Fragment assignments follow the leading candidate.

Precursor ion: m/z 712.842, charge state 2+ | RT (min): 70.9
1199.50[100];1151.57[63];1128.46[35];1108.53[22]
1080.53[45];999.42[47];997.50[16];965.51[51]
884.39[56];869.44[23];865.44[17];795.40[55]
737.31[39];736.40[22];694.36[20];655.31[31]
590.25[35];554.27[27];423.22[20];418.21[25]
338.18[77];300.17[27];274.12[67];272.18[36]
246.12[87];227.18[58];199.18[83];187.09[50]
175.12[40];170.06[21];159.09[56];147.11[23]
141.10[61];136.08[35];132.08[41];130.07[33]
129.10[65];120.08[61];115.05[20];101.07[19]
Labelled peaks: y1 +R = 175.12; y2 +Y = 338.18; y5 +LQD = 694.36; y6 +T = 795.40; y8 +GL = 965.51; y9 +D = 1080.53; y10 +A = 1151.57; b2 +SW = 274.12; a2 = 246.12; immonium Q = 101.07; immonium Y = 136.08; immonium W = 159.09
Possible identities:
1. SWADGLTLQDYR (firm, 99%)
Formula: C63H93N17O21
Taxon: Dreissena polymorpha
Measured neutral mass: 1423.669 Da
Likely co-fragmented peptide: ILAEDFFGDNER, charge 2, m/z 713.34; its peaks: b2 = 227.18; y3 = 418.21; y5 = 590.25; y7 = 884.39; y8 = 999.42; y9 = 1128.46; y10 = 1199.50

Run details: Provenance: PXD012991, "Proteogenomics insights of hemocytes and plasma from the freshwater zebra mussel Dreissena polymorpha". The sample was sourced from Dreissena polymorpha. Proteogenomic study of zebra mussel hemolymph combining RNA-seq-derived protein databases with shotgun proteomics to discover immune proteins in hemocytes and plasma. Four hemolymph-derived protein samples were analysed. Cleaved with trypsin. Spectra were acquired on Q Exactive.